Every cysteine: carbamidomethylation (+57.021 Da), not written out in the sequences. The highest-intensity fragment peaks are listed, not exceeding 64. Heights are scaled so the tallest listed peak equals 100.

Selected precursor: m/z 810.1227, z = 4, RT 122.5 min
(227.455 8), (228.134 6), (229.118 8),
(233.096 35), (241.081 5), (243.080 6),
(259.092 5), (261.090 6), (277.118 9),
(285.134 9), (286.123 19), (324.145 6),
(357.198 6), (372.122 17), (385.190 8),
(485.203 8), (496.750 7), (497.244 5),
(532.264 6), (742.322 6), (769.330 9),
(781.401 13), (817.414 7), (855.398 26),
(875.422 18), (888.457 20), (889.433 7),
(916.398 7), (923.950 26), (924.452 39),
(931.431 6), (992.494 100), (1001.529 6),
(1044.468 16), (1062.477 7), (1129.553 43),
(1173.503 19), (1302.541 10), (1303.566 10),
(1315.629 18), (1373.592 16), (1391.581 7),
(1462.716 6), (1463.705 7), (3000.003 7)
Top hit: EMELFHFQEEAPGMVFWHPNGWSIYR, 90%
Molecular formula: C152H205N37O39S2
Theoretical neutral mass: 3236.4637 Da
Precursor mass error: -0.6 ppm
Matched intensity: 76%
Bonds covered: 9 of 25
Organism: Paracoccus denitrificans
Measured neutral mass: 3236.462 Da
Order taken from the database: E1-M2, E3-Q8, E9-A11, G13-V15, P19-N20, G21-R26
Peak identities: 233.096 -> a2 | 241.081 -> int EE-H2O | 243.080 -> b2-H2O | 259.092 -> int EE | 261.090 -> b2 | 285.134 -> int FH | 286.123 -> int PGM | 324.145 -> int WH | 372.122 -> b3-H2O | 385.190 -> int PGMV | 485.203 -> b4-H2O | 496.750 -> y8²⁺ | 769.330 -> b6-H2O | 781.401 -> y6 | 875.422 -> y14²⁺ | 916.398 -> b7-H2O | 923.950 -> y15²⁺ | 924.452 -> y15²⁺ iso1 | 992.494 -> y8 | 1044.468 -> b8-H2O | 1062.477 -> b8 | 1129.553 -> y9 | 1173.503 -> b9-H2O | 1302.541 -> b10-H2O | 1315.629 -> y10 | 1373.592 -> b11-H2O | 1391.581 -> b11 | 1462.716 -> y11

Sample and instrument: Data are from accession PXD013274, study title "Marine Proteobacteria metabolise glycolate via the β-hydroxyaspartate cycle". Sample species: Paracoccus denitrificans PD1222. Recorded for this sample: strain: PD1222; material: cells; time: mid-exponential phase; extract: SDS lysate, tryptic peptides (SP3). The protein sample was treated with trypsin for digestion. Mass spectrometer used: Q Exactive.